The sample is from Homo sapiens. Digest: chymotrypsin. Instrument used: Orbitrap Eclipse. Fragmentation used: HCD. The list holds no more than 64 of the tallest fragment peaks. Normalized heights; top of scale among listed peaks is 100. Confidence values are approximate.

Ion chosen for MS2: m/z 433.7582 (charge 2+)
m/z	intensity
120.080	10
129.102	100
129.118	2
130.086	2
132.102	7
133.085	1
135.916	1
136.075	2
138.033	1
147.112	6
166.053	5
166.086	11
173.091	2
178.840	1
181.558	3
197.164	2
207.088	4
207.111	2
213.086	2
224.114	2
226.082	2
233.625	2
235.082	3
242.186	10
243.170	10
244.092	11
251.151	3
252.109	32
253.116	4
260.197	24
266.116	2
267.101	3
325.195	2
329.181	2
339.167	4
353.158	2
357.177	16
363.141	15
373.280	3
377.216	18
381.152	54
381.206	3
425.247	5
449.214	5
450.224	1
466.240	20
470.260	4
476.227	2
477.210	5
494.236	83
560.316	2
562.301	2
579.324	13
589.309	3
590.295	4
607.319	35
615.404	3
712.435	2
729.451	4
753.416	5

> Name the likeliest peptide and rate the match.
HNEIIKL, 0.95; HNLEIIK, 0.05
More than one sequence is compatible with the scan.

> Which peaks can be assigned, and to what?
132.102,y1
224.114,a2
226.082,internal NE-H2O
235.082,b2-NH3
242.186,y2-H2O
243.170,y2-NH3
244.092,internal NE
252.109,b2
260.197,y2
339.167,internal NEI-H2O
353.158,a3
357.177,internal NEI
363.141,b3-H2O
373.280,y3
381.152,b3
425.247,parent-NH3 2+
466.240,a4
470.260,internal NEII
476.227,b4-H2O
477.210,b4-NH3
494.236,b4
579.324,a5
589.309,b5-H2O
590.295,b5-NH3
607.319,b5
615.404,y5
729.451,y6

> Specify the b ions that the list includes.
b2, b3, b4 and b5.

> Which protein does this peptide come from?
Syntaxin-1B (STX1B, P61266), residues 198 to 204.

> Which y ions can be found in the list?
y1, y2, y3, y5 and y6.